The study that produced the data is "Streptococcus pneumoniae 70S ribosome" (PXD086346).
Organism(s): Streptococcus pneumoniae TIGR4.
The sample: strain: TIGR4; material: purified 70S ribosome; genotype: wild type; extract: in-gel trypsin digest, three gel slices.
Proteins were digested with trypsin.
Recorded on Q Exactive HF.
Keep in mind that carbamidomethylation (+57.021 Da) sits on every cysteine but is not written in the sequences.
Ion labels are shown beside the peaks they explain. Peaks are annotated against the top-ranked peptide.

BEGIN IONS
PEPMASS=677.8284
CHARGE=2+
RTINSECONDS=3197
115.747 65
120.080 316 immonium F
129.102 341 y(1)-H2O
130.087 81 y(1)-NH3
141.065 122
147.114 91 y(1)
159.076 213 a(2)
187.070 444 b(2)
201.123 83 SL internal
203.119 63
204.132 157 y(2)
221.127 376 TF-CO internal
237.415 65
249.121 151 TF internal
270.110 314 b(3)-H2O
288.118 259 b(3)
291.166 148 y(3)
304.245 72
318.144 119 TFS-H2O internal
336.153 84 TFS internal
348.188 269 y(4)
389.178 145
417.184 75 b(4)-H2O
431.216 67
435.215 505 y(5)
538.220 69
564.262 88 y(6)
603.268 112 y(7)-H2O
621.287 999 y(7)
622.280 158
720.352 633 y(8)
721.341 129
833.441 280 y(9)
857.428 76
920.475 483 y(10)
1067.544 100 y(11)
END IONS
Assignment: GETFSLVGESGSGK (0.99)
Error: +0.8 ppm
Cleavages seen: 12 of 13
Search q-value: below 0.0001
From protein: Oligopeptide transport ATP-binding protein AmiF (amiF, P18766)
Position in protein: 35-48
Precursor neutral mass: 1353.642 Da